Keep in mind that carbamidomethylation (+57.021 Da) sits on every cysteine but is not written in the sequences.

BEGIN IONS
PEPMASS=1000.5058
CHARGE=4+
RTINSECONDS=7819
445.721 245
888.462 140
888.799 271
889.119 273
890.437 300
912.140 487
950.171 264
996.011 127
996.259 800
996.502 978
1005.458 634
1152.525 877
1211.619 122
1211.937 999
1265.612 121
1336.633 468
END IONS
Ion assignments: y8 (890.437) | y8^2+ (445.721) | y9 (1005.458) | y10 (1152.525) | y11 (1265.612) | y12 (1336.633) | y35^3+ (1211.619) | b26^3+ (888.462) | b27^3+ (912.140) | parent-18^4+ (996.011) | parent-17^4+ (996.259) | b26^3+ isotope (888.799) | parent-17^4+ isotope (996.502)
Putative peptide: HTKPNPMAGVQGGIVEKEAPLHASNVAIFN[Deamidated]GETNKADR 60%; alternatively something else 40%
Neutral mass: 3997.994 Da

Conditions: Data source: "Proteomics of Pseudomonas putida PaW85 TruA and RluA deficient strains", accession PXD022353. The sample was taken from Pseudomonas putida KT2440. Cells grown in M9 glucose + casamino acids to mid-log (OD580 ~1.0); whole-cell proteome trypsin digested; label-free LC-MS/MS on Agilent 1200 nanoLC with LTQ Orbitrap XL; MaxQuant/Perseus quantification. Sample details: strain: PaW85 (KT2440 isogenic); material: whole cells; genotype: rluA deletion; medium: M9 glucose + casamino acids; time: mid-log phase. Enzyme used for proteolysis: trypsin. Mass spectrometer: LTQ Orbitrap XL.